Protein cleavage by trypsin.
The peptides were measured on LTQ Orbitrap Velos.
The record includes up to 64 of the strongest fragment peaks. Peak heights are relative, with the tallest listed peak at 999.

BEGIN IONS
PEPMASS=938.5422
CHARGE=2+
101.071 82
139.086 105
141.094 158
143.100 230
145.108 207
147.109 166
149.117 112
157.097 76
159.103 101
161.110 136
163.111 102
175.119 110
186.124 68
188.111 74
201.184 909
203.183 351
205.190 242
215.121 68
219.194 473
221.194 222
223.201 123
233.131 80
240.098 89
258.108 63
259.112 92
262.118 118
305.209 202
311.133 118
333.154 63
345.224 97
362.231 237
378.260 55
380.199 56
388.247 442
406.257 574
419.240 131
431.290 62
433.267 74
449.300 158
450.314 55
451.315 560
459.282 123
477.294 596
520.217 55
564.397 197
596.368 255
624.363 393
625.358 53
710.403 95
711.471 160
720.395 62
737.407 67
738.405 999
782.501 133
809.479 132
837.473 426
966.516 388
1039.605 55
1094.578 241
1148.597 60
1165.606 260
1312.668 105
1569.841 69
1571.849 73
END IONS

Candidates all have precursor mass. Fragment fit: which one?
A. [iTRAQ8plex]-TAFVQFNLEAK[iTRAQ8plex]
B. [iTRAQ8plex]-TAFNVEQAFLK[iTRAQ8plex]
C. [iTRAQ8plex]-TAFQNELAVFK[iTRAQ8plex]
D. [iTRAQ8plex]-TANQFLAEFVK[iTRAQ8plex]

Pick B, [iTRAQ8plex]-TAFNVEQAFLK[iTRAQ8plex]. Matched fragment ions of the b and y series: 4 for A, 14 for B, 4 for C and 3 for D.

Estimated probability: 99%
Labelled peaks:
  451.315 y1
  564.397 y2
  711.471 y3
  782.501 y4
  1039.605 y6
  406.257 b1
  477.294 b2
  624.363 b3
  738.405 b4
  837.473 b5
  966.516 b6
  1094.578 b7
  1165.606 b8
  1312.668 b9
  459.282 b2-H2O
  720.395 b4-H2O
  1148.597 b8-NH3
  378.260 a1
  449.300 a2
  596.368 a3
  809.479 a5
  240.098 EQ-H2O internal
  258.108 EQ internal
  262.118 FN internal
  333.154 AFN internal
  101.071 imm Q
  305.209 tag ion